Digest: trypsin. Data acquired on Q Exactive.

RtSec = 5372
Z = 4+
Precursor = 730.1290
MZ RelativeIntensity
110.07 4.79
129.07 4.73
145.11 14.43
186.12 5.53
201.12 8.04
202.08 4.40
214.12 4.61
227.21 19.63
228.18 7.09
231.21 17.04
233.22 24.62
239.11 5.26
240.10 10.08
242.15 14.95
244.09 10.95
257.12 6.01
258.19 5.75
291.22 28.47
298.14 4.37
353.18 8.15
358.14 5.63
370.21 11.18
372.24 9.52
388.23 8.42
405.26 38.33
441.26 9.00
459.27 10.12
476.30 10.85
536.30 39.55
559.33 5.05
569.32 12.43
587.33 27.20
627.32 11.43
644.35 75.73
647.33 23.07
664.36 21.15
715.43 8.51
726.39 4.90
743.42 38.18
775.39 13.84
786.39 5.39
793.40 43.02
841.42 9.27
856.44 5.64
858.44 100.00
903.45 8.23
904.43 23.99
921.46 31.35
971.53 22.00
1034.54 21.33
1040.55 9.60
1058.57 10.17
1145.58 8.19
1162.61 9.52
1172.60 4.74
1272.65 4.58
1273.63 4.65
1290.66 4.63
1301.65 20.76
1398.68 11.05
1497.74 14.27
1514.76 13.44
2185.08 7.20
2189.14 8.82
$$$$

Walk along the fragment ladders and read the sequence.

Precursor record: m/z 730.1290 | charge 4+ | neutral mass 2916.487 Da.

y ladder, starting at 19.018 for water plus a proton, read from the C-terminus:
y1 291.22: +272.20 = K(+144.10)
y2 405.26: +114.04 = N
y3 536.30: +131.04 = M
y4 664.36: +128.06 = Q
y5 793.40: +129.04 = E
y6 921.46: +128.06 = Q
y7 1034.54: +113.08 = L/I
y8 1162.61: +128.07 = Q
y9 1290.66: +128.05 = Q
From the final y ion to the whole peptide (MH+): 1626.83 = a gap of unknown composition

Stepping through the b ions from the N-terminus, beginning from a proton (1.007):
b1 258.19: +257.18 = L/I with the terminal +144.10
b2 372.24: +114.05 = N
b3 459.27: +87.03 = S
b4 587.33: +128.06 = Q
b5 644.35: +57.02 = G
b6 743.42: +99.07 = V
b7 858.44: +115.02 = D
b8 971.53: +113.09 = L/I
b9 1058.57: +87.04 = S
b10 1172.60: +114.03 = N
b11 1301.65: +129.05 = E
b13 1514.76: +213.11 = a gap that fits G + R, or N + V (order open)

The complement of y 1290.66 lies 113.08 from b 1514.76: L/I

These steps get as far as [+144.1021]-LNSQGVDLSNE<gap 213.11>LQQLQEQMNK[+144.1021], leaving the gaps open. L = Leu or Ile.

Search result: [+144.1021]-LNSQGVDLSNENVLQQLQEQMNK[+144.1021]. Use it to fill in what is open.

213.11 = NV (calculated 213.111)
The peptide's calculated mass is 2916.485 Da.

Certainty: 99%
Assignments: {"291.22": "y_1", "405.26": "y_2", "536.30": "y_3", "664.36": "y_4", "793.40": "y_5", "921.46": "y_6", "1034.54": "y_7", "1162.61": "y_8", "1290.66": "y_9", "1273.63": "y_21^2", "258.19": "b_1", "372.24": "b_2", "459.27": "b_3", "587.33": "b_4", "644.35": "b_5", "743.42": "b_6", "858.44": "b_7", "971.53": "b_8", "1058.57": "b_9", "1172.60": "b_10", "1301.65": "b_11", "1514.76": "b_13", "388.23": "y_2-17", "647.33": "y_4-17", "775.39": "y_5-18", "903.45": "y_6-18", "904.43": "y_6-17", "1145.58": "y_8-17", "1272.65": "y_9-18", "441.26": "b_3-18", "569.32": "b_4-18", "627.32": "b_5-17", "726.39": "b_6-17", "841.42": "b_7-17", "1040.55": "b_9-18", "1497.74": "b_13-17", "559.33": "a_4", "186.12": "NV-28 internal", "201.12": "LS internal", "202.08": "NS internal", "214.12": "NV internal", "242.15": "LQ internal", "244.09": "NE internal", "257.12": "QQ internal", "358.14": "NEN internal", "370.21": "LQQ internal", "145.11": "tag ion"}